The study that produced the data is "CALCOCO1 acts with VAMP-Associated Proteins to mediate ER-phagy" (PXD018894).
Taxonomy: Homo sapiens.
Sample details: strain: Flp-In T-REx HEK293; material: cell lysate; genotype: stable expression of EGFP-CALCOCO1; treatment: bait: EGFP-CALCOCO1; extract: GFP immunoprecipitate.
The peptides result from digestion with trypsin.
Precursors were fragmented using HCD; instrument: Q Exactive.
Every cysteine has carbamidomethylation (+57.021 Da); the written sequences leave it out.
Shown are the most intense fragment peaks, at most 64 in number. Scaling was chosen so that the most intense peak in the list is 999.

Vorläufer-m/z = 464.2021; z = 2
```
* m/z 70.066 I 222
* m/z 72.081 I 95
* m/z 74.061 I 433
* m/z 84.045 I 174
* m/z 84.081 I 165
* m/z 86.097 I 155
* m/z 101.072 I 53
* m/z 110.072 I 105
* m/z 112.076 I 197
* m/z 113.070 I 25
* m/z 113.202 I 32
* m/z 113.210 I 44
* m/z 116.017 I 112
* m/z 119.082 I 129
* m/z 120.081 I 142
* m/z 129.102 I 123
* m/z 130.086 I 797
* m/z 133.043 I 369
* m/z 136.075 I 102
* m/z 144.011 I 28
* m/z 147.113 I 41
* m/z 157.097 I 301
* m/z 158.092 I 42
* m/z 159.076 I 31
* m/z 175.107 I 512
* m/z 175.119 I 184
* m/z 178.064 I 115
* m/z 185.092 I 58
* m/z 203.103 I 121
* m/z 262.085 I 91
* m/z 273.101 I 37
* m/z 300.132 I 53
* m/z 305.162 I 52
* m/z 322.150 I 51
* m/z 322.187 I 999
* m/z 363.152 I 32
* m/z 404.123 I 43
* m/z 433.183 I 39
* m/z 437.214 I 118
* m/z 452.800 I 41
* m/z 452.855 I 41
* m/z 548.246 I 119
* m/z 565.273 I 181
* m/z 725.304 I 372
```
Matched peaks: 175.119 is y1, 322.187 is y2, 437.214 is y3, 565.273 is y4, 725.304 is y5, 363.152 is y5^2, 203.103 is b2, 158.092 is y1-17, 305.162 is y2-17, 548.246 is y4-17, 185.092 is b2-18, 74.061 is a1, 175.107 is a2, 262.085 is internal TC, 404.123 is internal CQD, 84.045 is imm(Q-17), 101.072 is imm(Q), 120.081 is imm(F), 133.043 is imm(C(cam))
Putative IDs:
  TTCQDFR | secure
Modifications: only the fixed ones; Formula: C37H58N12O14S; Monoisotopic mass: 926.3916 Da; Precursor error: -2.1 ppm; Share of listed intensity explained: 57%; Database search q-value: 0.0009; Protein match: Cysteine-rich protein 2-binding protein (KAT14, Q9H8E8); Position in protein: 545-551; Taxon: Homo sapiens; Order not fixed by the main ion series: none